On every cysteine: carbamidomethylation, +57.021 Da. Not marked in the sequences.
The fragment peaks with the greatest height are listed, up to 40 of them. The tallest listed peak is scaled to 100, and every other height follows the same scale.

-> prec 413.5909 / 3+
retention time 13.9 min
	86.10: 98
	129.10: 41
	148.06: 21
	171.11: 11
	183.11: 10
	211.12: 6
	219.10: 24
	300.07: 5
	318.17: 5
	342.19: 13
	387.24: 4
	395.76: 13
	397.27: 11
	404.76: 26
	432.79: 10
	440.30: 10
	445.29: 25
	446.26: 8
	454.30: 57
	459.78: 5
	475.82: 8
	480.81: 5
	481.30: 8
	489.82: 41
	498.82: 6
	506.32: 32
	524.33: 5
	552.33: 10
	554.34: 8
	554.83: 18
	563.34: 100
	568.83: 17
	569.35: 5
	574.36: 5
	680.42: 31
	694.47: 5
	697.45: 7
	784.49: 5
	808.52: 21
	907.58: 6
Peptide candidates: {"INARPIKKVAE": "99%"}
Monoisotopic mass: 1237.7507 Da
Error: +0.2 ppm
Cleavages seen: 9 of 10
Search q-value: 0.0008
Source protein: pre-rRNA 2'-O-ribose RNA methyltransferase FTSJ3 (FTSJ3, Q8IY81)
Position in protein: 734-744
Organism: Homo sapiens
Residues the ladder does not order: A3-R4
Annotated peaks:
* 563.34 = y10++
* 86.10 = imm. L/I
* 506.32 = y9++
* 219.10 = y2
* 148.06 = y1
* 554.83 = y10-NH3++
* 342.19 = int NAR
* 171.11 = int VA
* 552.33 = b5
* 554.34 = y10-H2O++
* 446.26 = y4
* 574.36 = y5
* 784.49 = y7
* 524.33 = a5
* 318.17 = y3

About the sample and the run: Source species: Homo sapiens. The study examines how ACAD10 and ACAD11 metabolize 4-hydroxy fatty acids and how ACAD10 is internally cleaved during maturation. This dataset contains proteomic analysis of HA-tagged ACAD10 pulled down from HepG2 cells, used to map the internal cleavage site of ACAD10 by searching with trypsin or GluC (semi-specific) digestion settings. HA/SBP-tagged ACAD10 affinity-purified from HepG2 lysate with anti-HA or streptavidin beads; S-Trap digestion with trypsin/LysC; nano-LC reversed-phase C18 gradient; Orbitrap Fusion Lumos DDA with HCD, Orbitrap MS1/MS2; Proteome Discoverer Sequest search. Conditions of this sample: material: cell lysate affinity pull-down; extract: anti-HA pull-down. Proteins were subjected to digestion with Glu-C. Instrument: Orbitrap Fusion Lumos (fragmentation by HCD).